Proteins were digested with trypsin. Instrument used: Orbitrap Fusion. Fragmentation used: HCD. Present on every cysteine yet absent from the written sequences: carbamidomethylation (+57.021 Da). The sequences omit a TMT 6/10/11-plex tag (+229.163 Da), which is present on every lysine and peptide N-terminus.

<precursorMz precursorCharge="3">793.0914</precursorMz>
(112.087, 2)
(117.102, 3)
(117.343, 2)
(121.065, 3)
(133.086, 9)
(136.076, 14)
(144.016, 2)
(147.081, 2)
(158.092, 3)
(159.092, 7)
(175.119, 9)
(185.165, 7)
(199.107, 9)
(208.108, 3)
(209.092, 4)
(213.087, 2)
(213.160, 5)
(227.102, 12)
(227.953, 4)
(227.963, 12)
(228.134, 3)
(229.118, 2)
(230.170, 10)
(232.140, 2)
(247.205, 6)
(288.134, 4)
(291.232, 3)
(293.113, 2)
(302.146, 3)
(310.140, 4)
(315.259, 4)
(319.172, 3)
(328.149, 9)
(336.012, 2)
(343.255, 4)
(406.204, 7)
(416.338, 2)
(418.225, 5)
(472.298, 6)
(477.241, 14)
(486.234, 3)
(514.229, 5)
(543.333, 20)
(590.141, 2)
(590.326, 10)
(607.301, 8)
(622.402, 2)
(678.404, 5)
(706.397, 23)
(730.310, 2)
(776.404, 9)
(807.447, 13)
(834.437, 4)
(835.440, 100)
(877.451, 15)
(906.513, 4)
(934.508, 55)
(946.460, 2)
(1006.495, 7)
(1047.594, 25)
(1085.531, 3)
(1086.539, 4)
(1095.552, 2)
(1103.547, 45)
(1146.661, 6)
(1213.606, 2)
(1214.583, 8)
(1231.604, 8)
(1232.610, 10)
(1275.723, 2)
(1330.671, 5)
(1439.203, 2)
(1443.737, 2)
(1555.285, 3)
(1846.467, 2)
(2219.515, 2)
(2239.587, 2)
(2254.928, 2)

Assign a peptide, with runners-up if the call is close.
LEAYEVLVQPETWIASSGR
Certainty: 0.99
Other possibilities: none

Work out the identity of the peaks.
y1 175.119; y2 232.140; y3 319.172; y4 406.204; y5 477.241; y6 590.326; y7 776.404; y8 877.451; y9 1006.495; y10 1103.547; y11 1231.604; y12 1330.671; b1 343.255; b2 472.298; b3 543.333; b4 706.397; b5 835.440; b6 934.508; b7 1047.594; b8 1146.661; y1-NH3 158.092; y3-NH3 302.146; y10-H2O 1085.531; y11-H2O 1213.606; y11-NH3 1214.583; y11-H2O 2+ 607.301; a1 315.259; a4 678.404; a5 807.447; a6 906.513; int(VL-CO) 185.165; int(PE-CO) 199.107; int(PE-H2O) 209.092; int(VL) 213.160; int(PE) 227.102; int(VQ) 228.134; int(EV) 229.118; int(TW) 288.134; int(YE) 293.113; int(PET-H2O) 310.140; int(PET) 328.149; int(PETW) 514.229; immonium R-NH3 112.087; immonium Y 136.076; immonium W 159.092; intact tag 230.170; y11 isotope 1232.610

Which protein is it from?
RE03883p (Dmel\CG13321, Q7JZZ3), residues 136 to 154.

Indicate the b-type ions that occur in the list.
b1, b2, b3, b4, b5, b6, b7 and b8.

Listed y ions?
y1, y2, y3, y4, y5, y6, y7, y8, y9, y10, y11 and y12.

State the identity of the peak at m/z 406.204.
m/z 406.204: y4, the last 4 residues (SSGR), charge 1+.